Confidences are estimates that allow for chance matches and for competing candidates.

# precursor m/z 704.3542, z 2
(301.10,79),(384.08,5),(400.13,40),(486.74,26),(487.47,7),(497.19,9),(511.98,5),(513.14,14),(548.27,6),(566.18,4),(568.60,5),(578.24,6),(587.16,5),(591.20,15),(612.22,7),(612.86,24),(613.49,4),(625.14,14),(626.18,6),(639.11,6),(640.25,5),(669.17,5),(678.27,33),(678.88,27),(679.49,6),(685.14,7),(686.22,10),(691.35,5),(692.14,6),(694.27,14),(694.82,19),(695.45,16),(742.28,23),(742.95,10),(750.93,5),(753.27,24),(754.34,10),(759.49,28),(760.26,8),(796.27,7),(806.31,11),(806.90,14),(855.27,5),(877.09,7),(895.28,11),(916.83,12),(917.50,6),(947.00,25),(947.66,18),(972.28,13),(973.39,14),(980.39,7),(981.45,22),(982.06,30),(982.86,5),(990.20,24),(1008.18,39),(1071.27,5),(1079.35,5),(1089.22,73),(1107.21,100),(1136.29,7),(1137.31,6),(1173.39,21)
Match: YASEDETVIVPGK
Match confidence: 99%
Lower-ranked matches: none in contention
Modifications: none
Explained intensity: 44%
Bonds covered: 6 of 12
Organism: Halobacterium salinarum
Measured neutral mass: 1406.694 Da
Residues whose order the peaks leave open: Y1-A2, S3-D5, E6-T7, P11-K13
Fragment annotation: y3 (301.10), y4 (400.13), y5 (513.14), y6 (612.22), y11 (1173.39), y11++ (587.16), b5 (566.18), b7 (796.27), b8 (895.28), b9 (1008.18), b10 (1107.21), b8-H2O (877.09), b9-H2O (990.20), b10-H2O (1089.22), a10 (1079.35), prec-H2O++ (695.45)

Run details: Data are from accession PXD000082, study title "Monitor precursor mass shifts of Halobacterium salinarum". Species in the dataset: Halobacterium salinarum and Homo sapiens. Proteins were cut into peptides with trypsin. The peptide ions were fragmented by CID; the mass spectrometer was LTQ Orbitrap. Expect fragment mass errors of up to 0.5 m/z.